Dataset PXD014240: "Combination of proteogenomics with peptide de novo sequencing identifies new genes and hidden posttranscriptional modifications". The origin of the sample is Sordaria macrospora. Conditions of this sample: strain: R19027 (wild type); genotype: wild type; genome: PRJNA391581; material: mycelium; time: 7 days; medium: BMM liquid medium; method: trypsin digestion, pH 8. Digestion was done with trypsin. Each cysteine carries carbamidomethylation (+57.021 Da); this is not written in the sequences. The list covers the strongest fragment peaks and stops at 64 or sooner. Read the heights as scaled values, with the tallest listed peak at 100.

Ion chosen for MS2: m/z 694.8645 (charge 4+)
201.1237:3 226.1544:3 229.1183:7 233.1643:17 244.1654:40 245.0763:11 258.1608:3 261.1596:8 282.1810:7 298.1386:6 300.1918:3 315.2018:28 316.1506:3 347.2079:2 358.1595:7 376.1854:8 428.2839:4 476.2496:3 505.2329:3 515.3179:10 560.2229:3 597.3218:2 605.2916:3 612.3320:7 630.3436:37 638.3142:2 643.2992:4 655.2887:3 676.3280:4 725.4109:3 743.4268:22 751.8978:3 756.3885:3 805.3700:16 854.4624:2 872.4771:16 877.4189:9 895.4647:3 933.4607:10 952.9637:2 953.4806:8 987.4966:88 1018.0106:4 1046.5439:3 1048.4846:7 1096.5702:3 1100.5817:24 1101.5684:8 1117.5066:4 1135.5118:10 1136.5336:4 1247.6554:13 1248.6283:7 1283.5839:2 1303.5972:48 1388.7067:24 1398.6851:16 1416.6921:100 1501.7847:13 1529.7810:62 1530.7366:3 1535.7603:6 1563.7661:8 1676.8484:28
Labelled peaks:
244.1654	y2 +PK
315.2018	y3 +A
428.2839	y4 +I
515.3179	y5 +S
258.1608	y5(2+)
630.3436	y6 +D
743.4268	y7 +I
872.4771	y8 +E
987.4966	y9 +D
1100.5817	y10 +I
1247.6554	y11 +F
347.2079	b3 +KAF
476.2496	b4 +E
605.2916	b5 +E
676.3280	b6 +A
805.3700	b7 +E
933.4607	b8 +K
1048.4846	b9 +N(deam)
1135.5118	b10 +S
1303.5972	b12 +PA
1416.6921	b13 +I
1529.7810	b14 +I
1676.8484	b15 +F
895.4647	b16(2+) +I
597.3218	b16(3+)
226.1544	y2-H2O
612.3320	y6-H2O
725.4109	y7-H2O
854.4624	y8-H2O
1117.5066	b10-H2O
643.2992	b12-H2O(2+)
1398.6851	b13-H2O
756.3885	b14-H2O(2+)
1501.7847	a14
1388.7067	parent(2+)
201.1237	internal SI
229.1183	internal ID
233.1643	internal IF-CO
245.0763	internal DE
261.1596	internal IF
282.1810	internal PAI
298.1386	internal IDS-H2O
316.1506	internal IDS
358.1595	internal IDE
376.1854	internal FID
Proposed peptide: KAFEEAEKN(deam)SPAIIFIDEIDSIAPK
Probability: 95%
Other candidates: none found
Mods: deamidation on N9
Chemical formula: C126H198N28O42
Precursor error: +2.5 ppm
Bonds covered: 20 of 24
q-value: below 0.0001
Protein match: CDC48 protein (SMACR_00109, A0A8S8ZNS3)
Location: 308-332
Species: Sordaria macrospora
Residues the ladder does not order: K1-F3, P11-A12, P24-K25